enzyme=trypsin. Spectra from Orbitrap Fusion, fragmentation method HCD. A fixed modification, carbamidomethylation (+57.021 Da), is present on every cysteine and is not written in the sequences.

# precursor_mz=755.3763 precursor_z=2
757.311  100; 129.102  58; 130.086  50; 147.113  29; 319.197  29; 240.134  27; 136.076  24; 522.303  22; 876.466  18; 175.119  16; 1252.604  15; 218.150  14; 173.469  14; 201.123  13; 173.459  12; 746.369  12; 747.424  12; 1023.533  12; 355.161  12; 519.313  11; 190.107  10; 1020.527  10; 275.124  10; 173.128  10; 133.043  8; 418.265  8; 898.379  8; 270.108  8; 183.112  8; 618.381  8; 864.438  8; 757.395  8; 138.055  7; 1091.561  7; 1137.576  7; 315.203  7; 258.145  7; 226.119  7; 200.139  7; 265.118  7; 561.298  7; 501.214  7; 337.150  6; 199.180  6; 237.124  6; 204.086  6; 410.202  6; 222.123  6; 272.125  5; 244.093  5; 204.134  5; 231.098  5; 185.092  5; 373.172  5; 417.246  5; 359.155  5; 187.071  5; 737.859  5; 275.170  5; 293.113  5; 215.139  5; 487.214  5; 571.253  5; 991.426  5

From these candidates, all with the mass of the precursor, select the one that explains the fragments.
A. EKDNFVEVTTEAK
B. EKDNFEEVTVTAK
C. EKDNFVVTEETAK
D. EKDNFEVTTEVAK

B = EKDNFEEVTVTAK. Matches among the b and y ions: 9 for A, 15 for B, 10 for C and 10 for D.

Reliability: near certain, 99%
Fragment annotation: 129.102 is y1-H2O; 130.086 is y1-NH3; 147.113 is y1; 319.197 is y3; 240.134 is b2-H2O; 876.466 is y8; 1252.604 is y11; 218.150 is y2; 201.123 is y2-NH3; 746.369 is precursor-H2O++; 747.424 is y7; 1023.533 is y9; 355.161 is b3-H2O; 519.313 is y5; 418.265 is y4; 618.381 is y6; 1137.576 is y10; 258.145 is b2; 200.139 is y2-H2O; 373.172 is b3; 487.214 is b4; 991.426 is b8